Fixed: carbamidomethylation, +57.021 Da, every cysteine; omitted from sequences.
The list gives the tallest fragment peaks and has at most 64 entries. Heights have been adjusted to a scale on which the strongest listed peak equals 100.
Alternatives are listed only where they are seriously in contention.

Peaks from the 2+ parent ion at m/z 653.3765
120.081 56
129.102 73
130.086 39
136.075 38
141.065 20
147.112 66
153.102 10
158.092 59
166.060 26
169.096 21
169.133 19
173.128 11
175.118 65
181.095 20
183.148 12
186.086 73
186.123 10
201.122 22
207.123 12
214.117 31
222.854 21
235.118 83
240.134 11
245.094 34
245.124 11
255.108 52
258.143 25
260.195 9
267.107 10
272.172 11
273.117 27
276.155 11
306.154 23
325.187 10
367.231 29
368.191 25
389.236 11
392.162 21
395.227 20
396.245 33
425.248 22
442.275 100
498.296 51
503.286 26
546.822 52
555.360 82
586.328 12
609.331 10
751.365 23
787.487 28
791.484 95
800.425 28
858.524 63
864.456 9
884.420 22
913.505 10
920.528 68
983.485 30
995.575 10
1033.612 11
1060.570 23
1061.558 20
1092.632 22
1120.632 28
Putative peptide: VNPHAALTLLEK
Match probability: 99%
PTMs: none; Molecular formula: C59H100N16O17; Precursor error: -5.2 ppm; Matched intensity: 26%; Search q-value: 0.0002; Observed mass: 1304.738 Da
Peaks accounted for: 129.102 = y1-H2O, 130.086 = y1-NH3, 147.112 = y1, 186.123 = a2, 214.117 = b2, 258.143 = y2-H2O, 276.155 = y2, 306.154 = internal-PHA, 389.236 = y3, 498.296 = y9^2, 546.822 = y10^2, 787.487 = y7, 858.524 = y8, 995.575 = y9, 1092.632 = y10

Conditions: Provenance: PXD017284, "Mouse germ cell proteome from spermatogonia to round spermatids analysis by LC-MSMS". The sample material stems from Mus musculus. Conditions of this sample: material: male germ cells; fraction: fraction 4. Protein digestion was performed with trypsin. The spectra come from Q Exactive HF, and fragmentation was by HCD.